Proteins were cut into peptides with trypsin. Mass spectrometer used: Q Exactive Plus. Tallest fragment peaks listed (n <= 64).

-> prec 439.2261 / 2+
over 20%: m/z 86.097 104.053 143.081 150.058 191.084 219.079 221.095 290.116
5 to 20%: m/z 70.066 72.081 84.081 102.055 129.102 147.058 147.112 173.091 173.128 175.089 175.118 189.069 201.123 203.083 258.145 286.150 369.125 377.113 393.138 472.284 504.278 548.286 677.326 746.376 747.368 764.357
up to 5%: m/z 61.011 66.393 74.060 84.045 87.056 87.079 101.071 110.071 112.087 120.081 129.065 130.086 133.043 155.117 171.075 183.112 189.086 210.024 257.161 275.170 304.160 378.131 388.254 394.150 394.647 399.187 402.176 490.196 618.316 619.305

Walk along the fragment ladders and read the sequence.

Charge 2+ and m/z 439.2261 put the neutral mass of the precursor at 876.438 Da.

y series, read from the C-terminus, beginning at water plus a proton (19.018):
y1 147.112: +128.094 = K
y2 275.170: +128.058 = Q
y3 388.254: +113.084 = L/I
y4 548.286: +160.032 = C(+57.02)
y5 677.326: +129.040 = E
y6 764.357: +87.031 = S
Step from the last y ion to MH+: 113.09 = L/I

b series, read from the N-terminus, beginning at a proton (1.007):
b2 201.123: +200.116 = tentatively L/I + S, or T + V, order unknown
b4 490.196: +289.073 = tentatively C(+57.02) + E, order unknown
Delta (MH+ - H2O - last b): 369.24 = an open gap

matched_peptide = LSEC(+57.02)LQK; calculated_mass = 876.438 Da. The ladders do not distinguish L from I.

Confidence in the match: 99%
Annotation:
  84.045 imm. E-H2O
  84.081 imm. K-NH3
  86.097 imm. L/I
  101.071 imm. Q
  102.055 imm. E
  129.102 y1-H2O
  130.086 y1-NH3
  133.043 imm. C(cam)
  147.112 y1
  173.128 a2
  183.112 b2-H2O
  201.123 b2
  257.161 y2-H2O
  258.145 y2-NH3
  275.170 y2
  377.113 int. SEC(+57.02)
  388.254 y3
  402.176 int. C(+57.02)LQ
  490.196 b4
  548.286 y4
  677.326 y5
  764.357 y6